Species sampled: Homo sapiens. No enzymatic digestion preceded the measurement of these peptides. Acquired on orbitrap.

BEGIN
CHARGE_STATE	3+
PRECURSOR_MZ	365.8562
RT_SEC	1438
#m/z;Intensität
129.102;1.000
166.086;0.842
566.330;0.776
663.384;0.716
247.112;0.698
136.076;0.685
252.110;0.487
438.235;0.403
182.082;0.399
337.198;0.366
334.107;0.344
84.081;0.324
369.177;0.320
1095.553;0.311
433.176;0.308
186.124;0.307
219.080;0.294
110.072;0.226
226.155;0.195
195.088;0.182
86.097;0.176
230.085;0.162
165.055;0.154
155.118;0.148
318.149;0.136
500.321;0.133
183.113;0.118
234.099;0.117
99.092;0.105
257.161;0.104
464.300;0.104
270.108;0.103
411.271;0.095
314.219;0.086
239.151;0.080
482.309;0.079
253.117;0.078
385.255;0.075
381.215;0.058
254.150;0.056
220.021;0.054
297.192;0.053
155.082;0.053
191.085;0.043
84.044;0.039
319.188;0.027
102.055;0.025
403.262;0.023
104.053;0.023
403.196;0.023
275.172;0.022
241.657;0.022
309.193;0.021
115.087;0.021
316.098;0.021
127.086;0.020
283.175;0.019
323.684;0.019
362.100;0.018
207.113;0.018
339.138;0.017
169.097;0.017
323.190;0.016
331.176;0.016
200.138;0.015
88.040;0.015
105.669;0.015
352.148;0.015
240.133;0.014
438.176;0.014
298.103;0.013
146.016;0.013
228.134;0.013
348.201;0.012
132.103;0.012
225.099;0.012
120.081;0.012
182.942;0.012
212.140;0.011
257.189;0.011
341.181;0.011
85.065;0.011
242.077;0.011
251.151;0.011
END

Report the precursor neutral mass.
1094.547 Da, where the mass equals 3 times (m/z − 1.00728).

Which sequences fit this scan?
VM[+15.9949]ADPKGKAY
Estimated probability: 99%

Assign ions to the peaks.
182.082 -> y1 | 253.117 -> y2 | 381.215 -> y3 | 438.235 -> y4 | 566.330 -> y5 | 663.384 -> y6 | 247.112 -> b2 | 318.149 -> b3 | 433.176 -> b4 | 323.684 -> y6-NH3++ | 183.113 -> b2-CH4SO | 254.150 -> b3-CH4SO | 369.177 -> b4-CH4SO | 1095.553 -> prec | 257.161 -> int GKA | 283.175 -> int PKG | 314.219 -> int KGK | 334.107 -> int M[+15.9949]AD | 341.181 -> int DPK | 385.255 -> int KGKA | 411.271 -> int PKGK | 482.309 -> int PKGKA | 84.081 -> imm K-NH3 | 88.040 -> imm D | 104.053 -> imm M | 136.076 -> imm Y

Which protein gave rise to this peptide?
Distal membrane-arm assembly complex protein 1 (DMAC1, Q96GE9), residues 104 to 113.

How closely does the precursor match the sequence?
The computed m/z is 365.8550; the error is therefore +3.4 ppm.

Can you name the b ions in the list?
b2, b3 and b4.